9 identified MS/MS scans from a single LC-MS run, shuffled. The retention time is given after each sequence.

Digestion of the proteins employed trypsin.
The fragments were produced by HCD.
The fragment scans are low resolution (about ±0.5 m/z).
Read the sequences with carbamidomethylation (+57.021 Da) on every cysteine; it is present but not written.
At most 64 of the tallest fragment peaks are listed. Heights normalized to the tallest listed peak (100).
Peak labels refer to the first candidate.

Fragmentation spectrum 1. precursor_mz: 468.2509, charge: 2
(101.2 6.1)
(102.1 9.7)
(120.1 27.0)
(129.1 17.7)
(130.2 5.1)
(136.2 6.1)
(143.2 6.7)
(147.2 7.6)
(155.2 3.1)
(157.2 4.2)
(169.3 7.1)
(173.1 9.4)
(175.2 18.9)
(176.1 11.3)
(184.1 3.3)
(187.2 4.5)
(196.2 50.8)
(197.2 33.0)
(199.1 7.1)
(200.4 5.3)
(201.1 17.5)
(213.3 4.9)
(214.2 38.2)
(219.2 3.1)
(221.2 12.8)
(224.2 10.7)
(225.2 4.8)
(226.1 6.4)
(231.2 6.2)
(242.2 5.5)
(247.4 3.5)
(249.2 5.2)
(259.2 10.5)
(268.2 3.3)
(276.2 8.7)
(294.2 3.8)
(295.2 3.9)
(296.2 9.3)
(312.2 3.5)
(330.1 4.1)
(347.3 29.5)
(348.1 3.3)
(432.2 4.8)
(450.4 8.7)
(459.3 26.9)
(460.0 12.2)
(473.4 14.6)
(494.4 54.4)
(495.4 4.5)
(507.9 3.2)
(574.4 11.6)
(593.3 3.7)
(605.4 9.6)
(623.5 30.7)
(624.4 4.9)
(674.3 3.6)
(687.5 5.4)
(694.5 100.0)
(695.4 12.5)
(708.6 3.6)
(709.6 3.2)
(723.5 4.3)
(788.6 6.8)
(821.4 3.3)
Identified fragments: y(1) 175.2; y(2) 276.2; y(3) 347.3; y(4) 494.4; y(5) 623.5; y(5)^2 312.2; y(6) 694.5; b(2) 242.2; y(1)-H2O 157.2; y(2)-NH3 259.2; y(5)-H2O 605.4; b(2)-H2O 224.2; b(3)-NH3 296.2; a(1) 101.2; a(2) 214.2; parent-H2O^2 459.3; imm F 120.1; y(4)+i 495.4; y(5)+i 624.4; y(6)+i 695.4
Peptide candidates:
#1 QIAEFATR - very high
Elution time: 40.1 minutes

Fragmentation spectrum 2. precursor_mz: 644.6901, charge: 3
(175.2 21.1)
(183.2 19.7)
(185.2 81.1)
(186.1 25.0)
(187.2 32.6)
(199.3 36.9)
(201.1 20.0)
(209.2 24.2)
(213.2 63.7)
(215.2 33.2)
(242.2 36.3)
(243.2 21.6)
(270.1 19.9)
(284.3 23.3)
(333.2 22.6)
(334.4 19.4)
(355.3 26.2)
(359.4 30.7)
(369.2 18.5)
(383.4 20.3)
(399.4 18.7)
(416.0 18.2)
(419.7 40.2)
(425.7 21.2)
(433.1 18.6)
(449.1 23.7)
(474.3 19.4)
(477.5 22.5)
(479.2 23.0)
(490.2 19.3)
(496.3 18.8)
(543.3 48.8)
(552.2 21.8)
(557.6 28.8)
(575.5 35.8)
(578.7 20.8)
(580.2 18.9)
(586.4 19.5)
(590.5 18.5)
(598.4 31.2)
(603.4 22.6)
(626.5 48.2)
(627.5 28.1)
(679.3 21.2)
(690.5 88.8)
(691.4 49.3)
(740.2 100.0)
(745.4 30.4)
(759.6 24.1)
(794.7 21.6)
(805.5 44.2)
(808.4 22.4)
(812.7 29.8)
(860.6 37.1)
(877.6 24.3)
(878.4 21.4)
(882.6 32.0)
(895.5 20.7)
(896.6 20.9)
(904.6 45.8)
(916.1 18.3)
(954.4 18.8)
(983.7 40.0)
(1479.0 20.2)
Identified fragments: y(1) 175.2; y(4) 490.2; y(5) 603.4; y(7) 745.4; y(8) 882.6; y(9) 983.7; y(11)^2 598.4; y(11)^3 399.4; y(14) 1479.0; y(14)^2 740.2; y(16)^2 860.6; b(2) 213.2; b(6)-H2O 590.5; a(2) 185.2
Peptide candidates:
#1 VILQPGELVTHAALDEAR - very high
Elution time: 84.4 minutes

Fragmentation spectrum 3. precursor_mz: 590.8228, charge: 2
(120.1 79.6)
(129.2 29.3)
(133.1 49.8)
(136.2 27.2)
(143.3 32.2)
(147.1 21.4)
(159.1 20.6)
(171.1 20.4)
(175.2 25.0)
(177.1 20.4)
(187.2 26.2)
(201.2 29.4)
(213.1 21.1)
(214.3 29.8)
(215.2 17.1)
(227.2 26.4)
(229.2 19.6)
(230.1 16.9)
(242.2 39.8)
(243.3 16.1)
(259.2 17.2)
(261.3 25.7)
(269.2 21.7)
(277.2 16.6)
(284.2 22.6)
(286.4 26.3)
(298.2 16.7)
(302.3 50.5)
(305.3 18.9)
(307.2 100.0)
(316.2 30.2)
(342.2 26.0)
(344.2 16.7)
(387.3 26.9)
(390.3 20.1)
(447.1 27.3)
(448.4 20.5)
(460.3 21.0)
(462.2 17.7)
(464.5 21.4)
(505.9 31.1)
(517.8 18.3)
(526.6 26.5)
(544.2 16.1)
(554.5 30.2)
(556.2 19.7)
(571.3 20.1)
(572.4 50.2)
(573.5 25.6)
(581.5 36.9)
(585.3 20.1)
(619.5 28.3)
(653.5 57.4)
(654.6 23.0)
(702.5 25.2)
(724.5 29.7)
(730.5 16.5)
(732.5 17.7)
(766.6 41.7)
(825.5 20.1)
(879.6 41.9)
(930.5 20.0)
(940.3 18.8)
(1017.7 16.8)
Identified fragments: y(1) 175.2; y(5) 653.5; y(6) 766.6; y(7) 879.6; b(2) 187.2; b(3) 302.3; b(3)-H2O 284.2; a(2) 159.1; a(4) 387.3; imm F 120.1; y(5)+i 654.6
Peptide candidates:
#1 VSDLLFIM(ox)AR - very high
Elution time: 80.7 minutes

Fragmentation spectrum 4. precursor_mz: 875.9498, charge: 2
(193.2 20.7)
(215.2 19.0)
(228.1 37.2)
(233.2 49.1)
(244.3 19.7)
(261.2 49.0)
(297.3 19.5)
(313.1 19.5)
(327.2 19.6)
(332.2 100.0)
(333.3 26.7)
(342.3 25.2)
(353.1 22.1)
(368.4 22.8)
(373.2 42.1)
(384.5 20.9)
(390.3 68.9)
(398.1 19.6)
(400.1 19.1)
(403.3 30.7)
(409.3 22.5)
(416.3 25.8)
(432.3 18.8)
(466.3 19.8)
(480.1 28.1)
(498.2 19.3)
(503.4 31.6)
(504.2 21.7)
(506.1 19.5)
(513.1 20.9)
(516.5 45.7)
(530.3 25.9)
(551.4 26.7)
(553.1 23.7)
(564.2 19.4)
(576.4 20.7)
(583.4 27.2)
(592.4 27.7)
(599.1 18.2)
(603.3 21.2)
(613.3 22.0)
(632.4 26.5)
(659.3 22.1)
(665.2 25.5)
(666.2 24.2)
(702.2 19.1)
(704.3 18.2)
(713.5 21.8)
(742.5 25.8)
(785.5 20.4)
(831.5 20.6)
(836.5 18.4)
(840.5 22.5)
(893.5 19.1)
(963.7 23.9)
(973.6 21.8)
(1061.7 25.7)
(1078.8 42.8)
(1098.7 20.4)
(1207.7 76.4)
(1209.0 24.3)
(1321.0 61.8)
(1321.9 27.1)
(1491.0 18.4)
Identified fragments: y(3) 390.3; y(4) 503.4; y(8) 963.7; y(9) 1078.8; y(10) 1207.7; y(11) 1321.0; y(13) 1491.0; b(2) 261.2; b(3) 332.2; y(3)-NH3 373.2; a(2) 233.2; a(4) 403.3; a(8) 831.5; y(11)+i 1321.9
Peptide candidates:
#1 MEAVLEDAYILINEK - very high
Elution time: 114.7 minutes

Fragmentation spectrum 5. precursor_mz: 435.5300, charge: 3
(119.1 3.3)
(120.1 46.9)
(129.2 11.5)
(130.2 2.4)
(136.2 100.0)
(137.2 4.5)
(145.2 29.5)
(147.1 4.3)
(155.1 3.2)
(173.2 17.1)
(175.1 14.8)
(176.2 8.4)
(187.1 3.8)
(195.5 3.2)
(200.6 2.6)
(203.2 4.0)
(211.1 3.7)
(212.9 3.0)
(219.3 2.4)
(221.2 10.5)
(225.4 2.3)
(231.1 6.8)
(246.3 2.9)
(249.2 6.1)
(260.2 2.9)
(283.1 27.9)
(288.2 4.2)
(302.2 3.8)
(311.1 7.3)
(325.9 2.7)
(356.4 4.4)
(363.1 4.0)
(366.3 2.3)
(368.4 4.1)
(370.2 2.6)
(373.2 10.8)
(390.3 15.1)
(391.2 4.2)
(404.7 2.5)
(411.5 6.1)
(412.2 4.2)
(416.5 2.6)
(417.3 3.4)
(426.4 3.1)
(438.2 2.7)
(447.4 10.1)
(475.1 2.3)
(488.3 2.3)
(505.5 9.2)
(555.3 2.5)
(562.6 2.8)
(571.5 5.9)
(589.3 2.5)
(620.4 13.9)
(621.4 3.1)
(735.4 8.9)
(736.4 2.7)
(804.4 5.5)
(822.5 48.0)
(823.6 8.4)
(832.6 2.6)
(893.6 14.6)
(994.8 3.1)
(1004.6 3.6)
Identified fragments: y(1) 175.1; y(3) 390.3; y(4) 505.5; y(5) 620.4; y(6) 735.4; y(6)^2 368.4; y(7) 822.5; y(8) 893.6; y(8)^2 447.4; y(10)^2 571.5; b(3) 412.2; y(3)-NH3 373.2; y(4)-NH3 488.3; y(7)-H2O 804.4; imm F 120.1; imm Y 136.2; y(3)+i 391.2; y(5)+i 621.4; y(6)+i 736.4; y(7)+i 823.6
Peptide candidates:
#1 YFTASDDDSKR - very high
Elution time: 24.0 minutes

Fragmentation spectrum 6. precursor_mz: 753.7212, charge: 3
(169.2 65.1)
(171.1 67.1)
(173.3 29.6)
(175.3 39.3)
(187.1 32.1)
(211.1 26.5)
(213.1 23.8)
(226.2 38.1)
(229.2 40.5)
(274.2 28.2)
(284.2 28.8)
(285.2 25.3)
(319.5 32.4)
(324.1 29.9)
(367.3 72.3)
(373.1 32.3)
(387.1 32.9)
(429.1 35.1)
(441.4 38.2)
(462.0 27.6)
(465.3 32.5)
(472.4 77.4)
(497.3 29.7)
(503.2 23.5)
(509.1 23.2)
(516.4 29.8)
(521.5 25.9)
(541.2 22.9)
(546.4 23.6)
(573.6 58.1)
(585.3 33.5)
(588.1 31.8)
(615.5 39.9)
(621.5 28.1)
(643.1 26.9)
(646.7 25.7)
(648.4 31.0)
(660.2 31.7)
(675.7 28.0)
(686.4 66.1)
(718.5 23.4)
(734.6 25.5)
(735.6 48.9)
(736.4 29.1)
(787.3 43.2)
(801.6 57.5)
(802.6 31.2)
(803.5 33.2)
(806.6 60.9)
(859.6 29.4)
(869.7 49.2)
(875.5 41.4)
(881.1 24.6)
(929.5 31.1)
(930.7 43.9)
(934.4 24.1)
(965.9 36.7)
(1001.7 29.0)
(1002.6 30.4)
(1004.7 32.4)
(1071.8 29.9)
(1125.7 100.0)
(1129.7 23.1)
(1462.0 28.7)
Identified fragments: y(1) 175.3; y(4) 472.4; y(5) 573.6; y(6) 686.4; y(7) 801.6; y(8) 930.7; y(9) 1001.7; y(10) 1129.7; y(16)^2 869.7; b(2) 173.3; b(18)-H2O^2 934.4; y(7)+i 802.6
Peptide candidates:
#1 TAVSYLGLLDPQAEDITPEAR - very high
Elution time: 104.1 minutes

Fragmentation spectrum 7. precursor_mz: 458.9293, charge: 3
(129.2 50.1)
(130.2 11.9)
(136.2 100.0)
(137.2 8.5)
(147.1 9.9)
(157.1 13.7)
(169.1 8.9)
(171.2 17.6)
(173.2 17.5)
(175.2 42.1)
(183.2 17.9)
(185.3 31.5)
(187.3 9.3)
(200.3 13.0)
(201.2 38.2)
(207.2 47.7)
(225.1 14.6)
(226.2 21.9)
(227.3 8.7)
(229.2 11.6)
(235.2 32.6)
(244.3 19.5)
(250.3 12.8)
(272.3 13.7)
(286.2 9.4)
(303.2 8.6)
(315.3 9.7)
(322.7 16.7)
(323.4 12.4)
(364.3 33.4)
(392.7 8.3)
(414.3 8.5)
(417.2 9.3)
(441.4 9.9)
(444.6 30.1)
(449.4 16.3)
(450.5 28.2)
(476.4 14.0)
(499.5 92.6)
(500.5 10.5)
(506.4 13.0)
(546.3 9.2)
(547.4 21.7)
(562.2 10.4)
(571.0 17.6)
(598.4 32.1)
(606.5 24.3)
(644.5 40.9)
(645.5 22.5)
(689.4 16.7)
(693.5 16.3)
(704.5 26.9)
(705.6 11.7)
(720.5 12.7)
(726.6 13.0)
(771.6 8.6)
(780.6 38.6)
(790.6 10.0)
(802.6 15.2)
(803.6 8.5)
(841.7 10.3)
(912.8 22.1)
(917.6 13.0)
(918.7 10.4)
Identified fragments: y(1) 175.2; y(2) 303.2; y(4) 499.5; y(4)^2 250.3; y(5) 598.4; y(6) 726.6; y(7) 841.7; y(8) 912.8; y(9)^2 506.4; y(10)^2 571.0; y(11)^2 606.5; b(2) 235.2; b(3) 364.3; y(2)-NH3 286.2; a(2) 207.2; imm Y 136.2; y(4)+i 500.5
Peptide candidates:
#1 YAEVADKVPVKR - very high
Elution time: 30.7 minutes

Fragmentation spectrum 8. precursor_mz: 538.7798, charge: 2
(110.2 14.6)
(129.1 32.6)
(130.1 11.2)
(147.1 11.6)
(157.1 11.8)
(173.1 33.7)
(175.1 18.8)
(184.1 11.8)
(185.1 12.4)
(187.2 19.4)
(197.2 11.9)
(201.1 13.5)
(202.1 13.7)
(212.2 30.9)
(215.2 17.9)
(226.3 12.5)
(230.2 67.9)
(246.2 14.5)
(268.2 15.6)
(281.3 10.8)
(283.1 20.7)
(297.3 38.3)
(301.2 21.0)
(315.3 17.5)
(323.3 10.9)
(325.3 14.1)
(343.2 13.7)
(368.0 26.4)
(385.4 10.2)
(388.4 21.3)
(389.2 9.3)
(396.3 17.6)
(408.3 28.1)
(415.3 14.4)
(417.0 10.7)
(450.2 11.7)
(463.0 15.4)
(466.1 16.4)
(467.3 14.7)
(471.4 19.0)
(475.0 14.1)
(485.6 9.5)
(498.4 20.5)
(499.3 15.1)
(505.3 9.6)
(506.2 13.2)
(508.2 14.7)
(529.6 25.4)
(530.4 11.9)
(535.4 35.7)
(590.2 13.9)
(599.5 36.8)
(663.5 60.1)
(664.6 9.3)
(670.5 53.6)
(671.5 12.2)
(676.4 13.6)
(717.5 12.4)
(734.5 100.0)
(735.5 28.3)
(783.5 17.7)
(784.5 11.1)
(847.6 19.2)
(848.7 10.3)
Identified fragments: y(1) 175.1; y(2) 246.2; y(4) 388.4; y(5) 535.4; y(6) 663.5; y(7) 734.5; y(7)^2 368.0; y(8) 847.6; y(9)^2 475.0; b(2) 129.1; b(3) 230.2; b(4) 343.2; b(3)-H2O 212.2; b(4)-H2O 325.3; b(5)-H2O 396.3; a(4) 315.3; y(6)+i 664.6; y(7)+i 735.5; y(8)+i 848.7
Peptide candidates:
#1 AGTLAQM(ox)AAAR - very high
Elution time: 26.0 minutes

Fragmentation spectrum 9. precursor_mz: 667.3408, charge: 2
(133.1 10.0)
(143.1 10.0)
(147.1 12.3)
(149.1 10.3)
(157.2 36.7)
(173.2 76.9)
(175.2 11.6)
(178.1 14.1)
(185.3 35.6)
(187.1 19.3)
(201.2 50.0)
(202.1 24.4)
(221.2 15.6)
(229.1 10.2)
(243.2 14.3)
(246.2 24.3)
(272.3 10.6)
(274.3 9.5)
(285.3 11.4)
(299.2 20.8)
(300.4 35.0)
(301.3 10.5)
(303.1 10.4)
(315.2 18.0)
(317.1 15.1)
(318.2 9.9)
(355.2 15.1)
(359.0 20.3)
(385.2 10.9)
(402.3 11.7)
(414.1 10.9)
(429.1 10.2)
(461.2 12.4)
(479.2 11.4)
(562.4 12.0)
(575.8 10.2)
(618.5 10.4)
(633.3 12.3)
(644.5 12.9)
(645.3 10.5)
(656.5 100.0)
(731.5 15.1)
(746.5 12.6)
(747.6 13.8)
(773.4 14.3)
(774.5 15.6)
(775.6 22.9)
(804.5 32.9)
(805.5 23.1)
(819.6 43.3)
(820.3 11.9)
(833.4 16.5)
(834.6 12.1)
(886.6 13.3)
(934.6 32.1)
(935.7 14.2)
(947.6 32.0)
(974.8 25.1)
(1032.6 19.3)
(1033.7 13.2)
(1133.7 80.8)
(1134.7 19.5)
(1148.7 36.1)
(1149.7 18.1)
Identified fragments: y(1) 175.2; y(2) 246.2; y(6) 656.5; y(7) 819.6; y(8) 947.6; y(10) 1133.7; b(2) 201.2; b(7) 775.6; y(1)-H2O 157.2; a(2) 173.2; y(10)+i 1134.7
Peptide candidates:
#1 TVGEQYPALEAR - very high
Elution time: 50.4 minutes